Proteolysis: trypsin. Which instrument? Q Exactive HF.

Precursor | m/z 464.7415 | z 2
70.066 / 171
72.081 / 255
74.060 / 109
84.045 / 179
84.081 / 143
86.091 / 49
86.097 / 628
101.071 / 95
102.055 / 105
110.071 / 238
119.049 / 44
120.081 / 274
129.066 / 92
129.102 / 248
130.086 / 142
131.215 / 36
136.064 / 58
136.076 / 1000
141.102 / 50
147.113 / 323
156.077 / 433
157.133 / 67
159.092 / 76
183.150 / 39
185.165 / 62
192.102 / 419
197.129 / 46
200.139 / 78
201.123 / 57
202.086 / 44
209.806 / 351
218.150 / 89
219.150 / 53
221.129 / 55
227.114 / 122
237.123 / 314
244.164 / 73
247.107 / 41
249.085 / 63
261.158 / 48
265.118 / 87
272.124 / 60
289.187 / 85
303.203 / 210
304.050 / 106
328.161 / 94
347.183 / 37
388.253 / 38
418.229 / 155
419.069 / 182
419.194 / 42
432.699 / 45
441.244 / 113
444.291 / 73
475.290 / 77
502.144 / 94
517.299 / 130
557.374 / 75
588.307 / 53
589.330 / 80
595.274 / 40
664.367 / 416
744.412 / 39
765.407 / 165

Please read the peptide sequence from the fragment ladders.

At charge 2+, a precursor m/z of 464.7415 gives a neutral mass of 927.468 Da.

Take water plus a proton (19.018) as the start and read the y series from the C-terminus:
y1 147.113: +128.095 = K
y(n) 303.203: +156.090 = a gap that may be R, or G + V (this step gives no order)
y(n) 418.229: +115.026 = D
y(n) 517.299: +99.070 = V
y(n) 664.367: +147.068 = F
y(n) 765.407: +101.040 = T
End of the y ladder to MH+: 163.07 = Y

That gives YTFVD[156.090 Da]K; these steps do not settle the rest.

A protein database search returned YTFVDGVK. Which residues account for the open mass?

Gap 156.090 -> GV (156.090)
The whole peptide comes to 927.470 Da, against 927.468 measured.

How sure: confident
Marked peaks:
immonium Y	136.076
y6	664.367
y1	147.113
a2	237.123
immonium F	120.081
immonium V	72.081
y1-H2O	129.102
y3	303.203
y7	765.407
y4	418.229
immonium K-NH3	84.081
y1-NH3	130.086
y5	517.299
immonium T	74.060
b2	265.118
internal VDG	272.124
internal FVDG	419.194
b2-H2O	247.107